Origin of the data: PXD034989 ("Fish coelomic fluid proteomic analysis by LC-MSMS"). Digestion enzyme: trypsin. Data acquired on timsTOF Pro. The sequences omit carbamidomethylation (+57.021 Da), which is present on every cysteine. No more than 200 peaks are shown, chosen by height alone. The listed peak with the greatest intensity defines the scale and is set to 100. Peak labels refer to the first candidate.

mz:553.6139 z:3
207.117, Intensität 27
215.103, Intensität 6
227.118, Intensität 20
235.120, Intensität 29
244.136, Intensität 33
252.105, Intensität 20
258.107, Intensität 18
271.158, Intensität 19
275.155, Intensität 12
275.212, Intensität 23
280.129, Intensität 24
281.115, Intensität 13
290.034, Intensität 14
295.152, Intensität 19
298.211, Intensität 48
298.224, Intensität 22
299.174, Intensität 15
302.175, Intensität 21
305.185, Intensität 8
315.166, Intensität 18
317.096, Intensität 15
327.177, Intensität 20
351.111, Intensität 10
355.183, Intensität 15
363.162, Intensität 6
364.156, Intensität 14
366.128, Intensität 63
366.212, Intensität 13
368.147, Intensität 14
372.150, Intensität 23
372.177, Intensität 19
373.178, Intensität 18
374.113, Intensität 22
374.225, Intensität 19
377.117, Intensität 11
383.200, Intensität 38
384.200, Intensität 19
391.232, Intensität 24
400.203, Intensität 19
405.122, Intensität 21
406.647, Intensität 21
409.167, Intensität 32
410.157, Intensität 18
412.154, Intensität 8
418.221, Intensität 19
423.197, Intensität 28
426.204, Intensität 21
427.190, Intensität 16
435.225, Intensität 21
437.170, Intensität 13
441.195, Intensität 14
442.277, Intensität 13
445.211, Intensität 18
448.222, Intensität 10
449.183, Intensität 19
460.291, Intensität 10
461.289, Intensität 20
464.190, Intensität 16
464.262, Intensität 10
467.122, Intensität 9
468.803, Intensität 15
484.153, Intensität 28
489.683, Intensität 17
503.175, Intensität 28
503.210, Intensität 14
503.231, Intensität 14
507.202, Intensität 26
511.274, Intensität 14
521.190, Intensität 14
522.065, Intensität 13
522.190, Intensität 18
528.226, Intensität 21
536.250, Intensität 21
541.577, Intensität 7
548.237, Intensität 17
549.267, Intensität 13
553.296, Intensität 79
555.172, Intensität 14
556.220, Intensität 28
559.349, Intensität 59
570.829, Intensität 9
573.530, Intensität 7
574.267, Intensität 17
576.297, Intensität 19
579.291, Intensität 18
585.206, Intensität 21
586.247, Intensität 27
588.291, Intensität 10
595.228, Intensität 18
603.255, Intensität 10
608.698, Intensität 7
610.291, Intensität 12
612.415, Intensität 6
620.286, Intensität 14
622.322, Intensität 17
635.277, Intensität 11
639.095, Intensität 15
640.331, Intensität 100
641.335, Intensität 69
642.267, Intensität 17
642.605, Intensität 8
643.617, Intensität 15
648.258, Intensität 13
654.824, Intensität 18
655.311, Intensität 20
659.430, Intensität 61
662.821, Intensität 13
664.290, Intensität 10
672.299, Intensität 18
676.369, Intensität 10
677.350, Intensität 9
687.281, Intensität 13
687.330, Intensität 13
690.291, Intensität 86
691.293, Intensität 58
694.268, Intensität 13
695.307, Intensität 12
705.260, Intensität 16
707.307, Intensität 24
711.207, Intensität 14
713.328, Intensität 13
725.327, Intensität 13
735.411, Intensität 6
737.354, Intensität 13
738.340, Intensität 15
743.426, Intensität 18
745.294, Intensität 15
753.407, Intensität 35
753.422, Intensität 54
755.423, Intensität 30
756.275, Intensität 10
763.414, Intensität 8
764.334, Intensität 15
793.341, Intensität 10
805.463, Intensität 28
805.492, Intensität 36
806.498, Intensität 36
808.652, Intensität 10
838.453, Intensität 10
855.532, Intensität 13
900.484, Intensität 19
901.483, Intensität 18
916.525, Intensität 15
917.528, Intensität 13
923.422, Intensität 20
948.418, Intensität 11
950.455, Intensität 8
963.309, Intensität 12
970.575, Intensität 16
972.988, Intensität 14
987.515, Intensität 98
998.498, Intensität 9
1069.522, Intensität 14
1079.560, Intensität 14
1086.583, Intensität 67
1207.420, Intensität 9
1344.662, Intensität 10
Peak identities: 315.166 b3 | 556.220 b5-17 | 622.322 y5-18 | 640.331 y5 | 641.335 y5+i | 735.411 y6-18 | 753.407 y6 | 900.484 y7 | 901.483 y7+i | 987.515 y8 | 1086.583 y9 | 1344.662 y11
First choice: NSLEEVSFISYDKK (prob. 99%)
Chemical formula: C74H115N17O26
Precursor mass error: -0.0 ppm
Share of listed intensity explained: 15%
Protein: C3/C5 convertase (LOC115204449, A0A673WEB9)
Protein positions: 621-634
Precursor neutral mass: 1657.820 Da
Residues the ladder does not order: N1-L3, S10-K14